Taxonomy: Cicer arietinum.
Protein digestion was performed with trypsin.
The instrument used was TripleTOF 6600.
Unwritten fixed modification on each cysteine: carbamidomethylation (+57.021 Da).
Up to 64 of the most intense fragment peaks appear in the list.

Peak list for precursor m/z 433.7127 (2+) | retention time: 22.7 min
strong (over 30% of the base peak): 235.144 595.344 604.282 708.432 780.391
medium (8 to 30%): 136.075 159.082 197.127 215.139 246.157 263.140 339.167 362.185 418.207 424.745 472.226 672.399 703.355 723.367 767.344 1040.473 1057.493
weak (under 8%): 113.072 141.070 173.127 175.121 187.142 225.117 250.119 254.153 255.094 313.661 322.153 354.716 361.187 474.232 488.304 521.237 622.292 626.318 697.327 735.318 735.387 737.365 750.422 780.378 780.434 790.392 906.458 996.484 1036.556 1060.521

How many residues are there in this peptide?
It has 7 residues.

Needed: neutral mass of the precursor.
First m/z − 1.00728, then × 2: 865.411 Da.

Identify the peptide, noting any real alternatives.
{"VYWGDAR": "99%"}

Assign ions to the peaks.
y5 at 604.282 | a2 at 235.144 | b2 at 263.140 | immonium Y at 136.075 | y6 at 767.344 | y2 at 246.157 | y4 at 418.207 | y3 at 361.187 | y1 at 175.121